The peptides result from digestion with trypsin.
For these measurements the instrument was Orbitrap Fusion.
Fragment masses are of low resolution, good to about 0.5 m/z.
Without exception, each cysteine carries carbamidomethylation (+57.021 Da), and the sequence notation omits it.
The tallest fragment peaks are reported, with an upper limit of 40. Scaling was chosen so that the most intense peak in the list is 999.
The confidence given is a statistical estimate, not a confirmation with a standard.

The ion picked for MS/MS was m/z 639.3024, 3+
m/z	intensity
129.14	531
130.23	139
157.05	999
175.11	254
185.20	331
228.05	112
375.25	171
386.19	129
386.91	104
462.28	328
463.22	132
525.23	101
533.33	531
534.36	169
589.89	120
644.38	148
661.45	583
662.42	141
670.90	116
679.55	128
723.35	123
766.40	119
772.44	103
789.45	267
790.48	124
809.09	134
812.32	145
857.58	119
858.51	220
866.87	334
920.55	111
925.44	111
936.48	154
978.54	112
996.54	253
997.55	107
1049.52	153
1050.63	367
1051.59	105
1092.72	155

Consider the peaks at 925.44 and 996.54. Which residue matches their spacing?
Delta = 71.10; match: alanine (A) (residue mass 71.04).

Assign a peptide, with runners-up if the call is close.
ALDSGDHQTAMQQASSIR
Match confidence: 0.99

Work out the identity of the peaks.
y(1) = 175.11 | y(3) = 375.25 | y(4) = 462.28 | y(5) = 533.33 | y(6) = 661.45 | y(7) = 789.45 | y(8) = 920.55 | y(10) = 1092.72 | y(12)^2 = 679.55 | y(15)^2 = 809.09 | y(16)^2 = 866.87 | b(2) = 185.20 | b(9) = 925.44 | b(10) = 996.54 | y(6)-NH3 = 644.38 | y(7)-NH3 = 772.44 | y(16)-H2O^2 = 857.58 | y(1)-H2O or a(2) = 157.05 | y(5) iso1 = 534.36 | y(6) iso1 = 662.42 | y(7) iso1 = 790.48 | b(10) iso1 = 997.55